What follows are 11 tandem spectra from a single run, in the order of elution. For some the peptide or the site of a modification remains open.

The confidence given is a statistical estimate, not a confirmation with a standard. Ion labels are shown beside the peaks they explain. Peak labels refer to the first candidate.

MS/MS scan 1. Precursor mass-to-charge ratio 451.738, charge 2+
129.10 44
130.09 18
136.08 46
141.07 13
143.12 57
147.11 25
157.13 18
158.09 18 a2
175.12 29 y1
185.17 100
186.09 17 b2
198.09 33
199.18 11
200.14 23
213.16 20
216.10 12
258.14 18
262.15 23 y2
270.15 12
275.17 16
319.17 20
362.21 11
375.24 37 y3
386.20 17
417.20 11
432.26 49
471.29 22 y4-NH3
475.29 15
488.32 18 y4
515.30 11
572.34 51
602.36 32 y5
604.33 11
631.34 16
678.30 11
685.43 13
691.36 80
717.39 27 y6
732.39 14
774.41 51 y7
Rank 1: (cam)-AGDNIISR (prob. 85%)

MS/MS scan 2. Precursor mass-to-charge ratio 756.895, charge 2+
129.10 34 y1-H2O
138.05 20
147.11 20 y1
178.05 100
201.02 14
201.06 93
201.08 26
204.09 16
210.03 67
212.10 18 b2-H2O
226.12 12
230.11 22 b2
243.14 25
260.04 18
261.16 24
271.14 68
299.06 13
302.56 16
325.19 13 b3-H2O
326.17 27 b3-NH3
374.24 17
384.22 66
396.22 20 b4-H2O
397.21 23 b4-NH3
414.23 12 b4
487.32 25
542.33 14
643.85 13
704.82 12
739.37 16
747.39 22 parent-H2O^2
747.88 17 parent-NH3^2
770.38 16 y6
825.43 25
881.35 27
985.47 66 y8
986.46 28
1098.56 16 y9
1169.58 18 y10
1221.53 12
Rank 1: QTLAISQQEHTQK isolated at M+1 (prob. 99%)

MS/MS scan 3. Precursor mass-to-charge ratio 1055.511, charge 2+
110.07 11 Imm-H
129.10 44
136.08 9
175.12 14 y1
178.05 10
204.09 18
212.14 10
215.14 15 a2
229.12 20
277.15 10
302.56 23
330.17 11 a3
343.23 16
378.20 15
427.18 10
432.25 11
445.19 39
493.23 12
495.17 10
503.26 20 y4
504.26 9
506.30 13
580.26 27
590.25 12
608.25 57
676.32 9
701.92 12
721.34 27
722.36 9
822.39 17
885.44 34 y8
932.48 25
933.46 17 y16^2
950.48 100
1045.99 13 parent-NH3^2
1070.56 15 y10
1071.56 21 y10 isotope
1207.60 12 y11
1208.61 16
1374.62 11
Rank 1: IEDLEN(deam)WHGKPLGDQAER isolated at M+2 (prob. 70%)

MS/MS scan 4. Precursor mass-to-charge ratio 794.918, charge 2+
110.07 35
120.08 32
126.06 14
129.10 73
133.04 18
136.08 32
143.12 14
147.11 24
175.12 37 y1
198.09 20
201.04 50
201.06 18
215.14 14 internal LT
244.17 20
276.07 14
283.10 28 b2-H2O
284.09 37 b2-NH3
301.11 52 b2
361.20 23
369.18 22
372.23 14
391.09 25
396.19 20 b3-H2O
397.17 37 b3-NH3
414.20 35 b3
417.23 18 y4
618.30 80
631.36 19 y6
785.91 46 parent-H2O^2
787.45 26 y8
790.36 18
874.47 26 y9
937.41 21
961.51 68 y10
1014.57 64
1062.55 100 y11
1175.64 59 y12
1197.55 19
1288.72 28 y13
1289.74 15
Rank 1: QD(cam)ILTSSGVTLAGNR (prob. 65%)

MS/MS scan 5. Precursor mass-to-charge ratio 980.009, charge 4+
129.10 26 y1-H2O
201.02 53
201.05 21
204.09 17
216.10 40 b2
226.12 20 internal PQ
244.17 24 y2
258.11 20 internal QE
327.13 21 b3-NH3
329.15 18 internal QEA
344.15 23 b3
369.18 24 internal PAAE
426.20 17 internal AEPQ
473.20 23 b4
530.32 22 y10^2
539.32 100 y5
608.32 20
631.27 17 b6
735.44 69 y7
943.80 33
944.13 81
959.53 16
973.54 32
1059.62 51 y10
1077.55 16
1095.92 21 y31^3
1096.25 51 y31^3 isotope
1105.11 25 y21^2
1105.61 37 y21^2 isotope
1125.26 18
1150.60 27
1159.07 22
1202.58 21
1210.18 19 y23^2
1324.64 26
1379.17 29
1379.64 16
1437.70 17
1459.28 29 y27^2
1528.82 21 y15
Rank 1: SQQEASPAAEPLQC(cam)PIPTKPKEPTAAEPQVPVPPTPK isolated at M+1 (prob. 90%)

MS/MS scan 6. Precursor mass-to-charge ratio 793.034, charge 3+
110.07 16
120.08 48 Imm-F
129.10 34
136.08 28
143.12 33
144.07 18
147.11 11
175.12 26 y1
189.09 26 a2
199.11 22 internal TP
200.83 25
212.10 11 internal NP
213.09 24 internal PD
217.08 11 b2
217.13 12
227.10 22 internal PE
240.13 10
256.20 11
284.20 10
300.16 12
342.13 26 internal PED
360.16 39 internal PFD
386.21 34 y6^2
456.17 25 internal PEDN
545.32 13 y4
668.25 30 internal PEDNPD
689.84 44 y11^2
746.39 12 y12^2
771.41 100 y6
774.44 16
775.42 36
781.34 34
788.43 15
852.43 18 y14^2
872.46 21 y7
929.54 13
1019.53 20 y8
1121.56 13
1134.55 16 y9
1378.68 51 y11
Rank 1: DTPEDNPDIPFDFTPENQKR isolated at M+2 (prob. 99%)

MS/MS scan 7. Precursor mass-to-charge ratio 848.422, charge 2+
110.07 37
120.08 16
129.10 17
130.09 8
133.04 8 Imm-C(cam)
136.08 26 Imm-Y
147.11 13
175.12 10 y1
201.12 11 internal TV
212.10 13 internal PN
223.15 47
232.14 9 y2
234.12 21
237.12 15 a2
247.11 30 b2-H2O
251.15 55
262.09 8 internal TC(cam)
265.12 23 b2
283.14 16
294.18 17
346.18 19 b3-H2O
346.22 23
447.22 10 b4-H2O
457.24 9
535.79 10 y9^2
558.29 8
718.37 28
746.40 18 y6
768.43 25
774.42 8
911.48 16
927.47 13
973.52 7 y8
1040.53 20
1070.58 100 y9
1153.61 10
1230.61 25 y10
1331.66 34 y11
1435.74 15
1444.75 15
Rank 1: YTVTC(cam)PNIC(cam)LQLGR isolated at M+1 (prob. 99%)

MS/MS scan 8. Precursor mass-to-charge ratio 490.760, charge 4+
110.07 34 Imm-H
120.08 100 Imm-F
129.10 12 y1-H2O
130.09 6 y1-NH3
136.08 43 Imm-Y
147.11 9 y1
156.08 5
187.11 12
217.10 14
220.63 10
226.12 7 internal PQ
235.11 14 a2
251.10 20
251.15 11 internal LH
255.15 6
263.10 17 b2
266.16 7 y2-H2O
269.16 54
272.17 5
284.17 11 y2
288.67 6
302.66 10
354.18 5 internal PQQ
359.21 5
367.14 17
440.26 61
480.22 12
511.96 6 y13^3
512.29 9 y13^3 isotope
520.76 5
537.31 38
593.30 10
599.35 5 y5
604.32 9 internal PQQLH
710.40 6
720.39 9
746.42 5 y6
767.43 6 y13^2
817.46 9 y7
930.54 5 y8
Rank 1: FDYPQQLHLAFTTLHK isolated at M+1 (prob. 99%)

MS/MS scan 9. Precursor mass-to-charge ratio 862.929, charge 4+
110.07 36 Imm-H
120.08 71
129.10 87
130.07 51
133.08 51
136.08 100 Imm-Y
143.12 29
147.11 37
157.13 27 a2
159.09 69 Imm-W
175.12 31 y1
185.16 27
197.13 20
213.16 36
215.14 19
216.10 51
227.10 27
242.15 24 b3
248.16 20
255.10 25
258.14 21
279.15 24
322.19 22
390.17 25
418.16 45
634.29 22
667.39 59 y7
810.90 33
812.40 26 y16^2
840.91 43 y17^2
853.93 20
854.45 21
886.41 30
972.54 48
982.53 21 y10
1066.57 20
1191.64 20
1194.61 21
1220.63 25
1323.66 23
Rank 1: ALGLNPEHIDIYSASWGPEDDGKTVDGPGPLAR isolated at M+1 (prob. 60%)

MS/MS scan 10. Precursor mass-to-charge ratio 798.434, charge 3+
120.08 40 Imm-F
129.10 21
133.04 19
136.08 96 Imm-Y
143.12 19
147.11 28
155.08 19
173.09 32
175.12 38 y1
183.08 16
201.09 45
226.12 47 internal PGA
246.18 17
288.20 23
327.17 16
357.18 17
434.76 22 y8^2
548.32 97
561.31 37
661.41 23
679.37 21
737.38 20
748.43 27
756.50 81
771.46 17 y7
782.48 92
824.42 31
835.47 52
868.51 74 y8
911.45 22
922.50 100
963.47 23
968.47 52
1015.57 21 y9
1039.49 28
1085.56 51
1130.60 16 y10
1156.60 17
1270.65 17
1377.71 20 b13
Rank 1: LATYGRPGAVYLDFPGNLLQAR isolated at M+1 (prob. 60%)

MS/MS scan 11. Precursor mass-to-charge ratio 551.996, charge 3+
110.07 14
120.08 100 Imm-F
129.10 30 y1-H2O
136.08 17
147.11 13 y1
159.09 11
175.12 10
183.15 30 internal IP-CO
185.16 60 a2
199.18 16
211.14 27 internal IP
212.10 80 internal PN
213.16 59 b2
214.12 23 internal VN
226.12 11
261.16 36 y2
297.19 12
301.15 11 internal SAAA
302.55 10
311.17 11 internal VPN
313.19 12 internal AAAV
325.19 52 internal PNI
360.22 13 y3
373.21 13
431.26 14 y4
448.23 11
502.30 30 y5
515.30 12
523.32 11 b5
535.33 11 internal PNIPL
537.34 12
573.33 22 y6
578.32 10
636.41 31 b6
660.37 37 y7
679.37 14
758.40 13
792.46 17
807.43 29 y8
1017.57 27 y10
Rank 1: LVVPNIPLFSAAAVNK isolated at M+1 (prob. 99%)

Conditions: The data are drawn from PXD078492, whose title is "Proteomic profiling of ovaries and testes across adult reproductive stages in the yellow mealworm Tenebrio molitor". The sample comes from Tenebrio molitor. Sample conditions: material: ovary; time: 1 days post-eclosion. The digestion used trypsin. The measurements used Q Exactive HF as the mass spectrometer and HCD for fragmentation.